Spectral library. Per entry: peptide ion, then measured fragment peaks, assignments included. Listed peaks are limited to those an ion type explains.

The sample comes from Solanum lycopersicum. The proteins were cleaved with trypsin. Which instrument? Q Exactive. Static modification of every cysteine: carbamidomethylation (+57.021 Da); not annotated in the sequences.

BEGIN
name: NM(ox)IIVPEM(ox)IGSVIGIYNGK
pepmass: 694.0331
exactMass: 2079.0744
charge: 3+
Ion m/z	rel_int [%]	annotation
129.10	25	y1-18
136.08	44	immonium Y
171.11	14	int(IG)
204.14	18	y2
227.10	13	int(PE)
262.09	74	b2
301.15	15	y3-17
318.18	22	y3
374.14	86	int(PEM(ox))
375.17	66	b3
481.24	67	y4
488.25	54	b4
587.32	84	b5
651.35	100	y6
764.43	58	y7
813.42	19	b7
950.52	15	y9
960.47	26	b8
1007.56	27	y10
END
Est. probability: 99%

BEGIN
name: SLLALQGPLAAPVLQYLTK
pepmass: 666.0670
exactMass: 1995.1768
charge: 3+
Ion m/z	rel_int [%]	annotation
129.10	6	y1-18
130.09	4	y1-17
147.11	8	y1
155.08	7	int(GP)
157.13	6	int(LA-28)
169.13	34	int(PV-28)
173.13	61	a2
183.15	10	int(PL-28)
185.13	11	int(LA)
197.13	22	int(PV)
201.12	54	b2
211.14	6	int(PL)
242.15	15	int(LQ)
248.16	12	y2
268.17	9	int(GPL)
282.18	7	int(PLA)
310.21	9	int(PVL)
313.19	5	int(ALQ)
314.21	27	b3
339.20	8	int(GPLA)
353.22	4	int(PLAA)
361.24	8	y3
367.24	8	b4-18
385.25	22	b4
405.21	11	int(LQY)
438.27	16	int(PVLQ)
481.29	33	y8(2+)
498.33	9	b5
524.31	21	y4
601.34	13	int(PVLQY)
626.39	4	b6
635.34	7	y5-17
652.37	18	y5
683.41	19	b7
765.45	51	y6
780.46	5	b8
864.52	25	y7
893.55	8	b9
961.57	100	y8
1032.61	23	y9
1103.65	13	y10
1370.81	8	y13
END
Est. probability: 99%